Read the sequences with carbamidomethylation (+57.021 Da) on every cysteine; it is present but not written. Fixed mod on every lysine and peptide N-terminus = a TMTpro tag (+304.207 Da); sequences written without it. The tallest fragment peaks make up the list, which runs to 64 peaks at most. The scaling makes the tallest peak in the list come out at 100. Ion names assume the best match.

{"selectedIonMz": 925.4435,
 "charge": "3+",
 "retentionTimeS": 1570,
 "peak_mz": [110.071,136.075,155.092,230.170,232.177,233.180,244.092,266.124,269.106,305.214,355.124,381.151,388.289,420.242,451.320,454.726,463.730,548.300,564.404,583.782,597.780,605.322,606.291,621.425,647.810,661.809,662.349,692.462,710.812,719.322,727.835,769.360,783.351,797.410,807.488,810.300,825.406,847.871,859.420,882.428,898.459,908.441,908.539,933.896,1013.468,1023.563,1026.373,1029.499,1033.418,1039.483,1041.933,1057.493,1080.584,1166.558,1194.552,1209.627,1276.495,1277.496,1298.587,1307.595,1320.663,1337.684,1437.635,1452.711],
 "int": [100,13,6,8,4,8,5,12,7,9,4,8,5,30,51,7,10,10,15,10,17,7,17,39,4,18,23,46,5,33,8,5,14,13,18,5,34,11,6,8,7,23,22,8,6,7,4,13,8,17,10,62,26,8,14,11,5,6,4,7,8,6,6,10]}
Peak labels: 451.320 is y1+ | 564.404 is y2+ | 621.425 is y3+ | 692.462 is y4+ | 807.488 is y5+ | 908.539 is y6+ | 1023.563 is y7+ | 1080.584 is y8+ | 1209.627 is y9+ | 1337.684 is y10+ | 1452.711 is y11+ | 859.420 is y13++ | 420.242 is b1+ | 548.300 is b2+ | 605.322 is b3+ | 662.349 is b4+ | 825.406 is b5+ | 1057.493 is b7+ | 1194.552 is b8+ | 597.780 is b8++ | 661.809 is b9++ | 1437.635 is b10+ | 719.322 is b10++ | 783.351 is b11++ | 847.871 is b12++ | 933.896 is b14++ | 1041.933 is b16++ | 1320.663 is y10-NH3+ | 908.441 is b6-H2O+ | 1039.483 is b7-H2O+ | 710.812 is b10-NH3++ | 1033.418 is b16-NH3++ | 797.410 is a5+ | 1029.499 is a7+ | 1166.558 is a8+ | 244.092 is int QD | 266.124 is int HQ | 269.106 is int MH | 381.151 is int HQD | 110.071 is H immonium | 136.075 is Y immonium | 305.214 is cleaved tag
Call: DQGGYTMHQDQEGDTDAGLK [99%]
Elemental formula: C103[13C]14H182N28[15N]4O43S
Monoisotopic mass: 2773.3110 Da
Explained intensity: 84%
Bond coverage: 18 of 19
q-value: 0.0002
From protein: Microtubule-associated protein tau (MAPT, P10636)
Neutral mass: 2773.309 Da

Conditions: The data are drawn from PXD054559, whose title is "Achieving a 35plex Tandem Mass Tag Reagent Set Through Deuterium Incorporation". Sample: Homo sapiens. Sample conditions: material: cells. Digest: trypsin. Frag. method: HCD.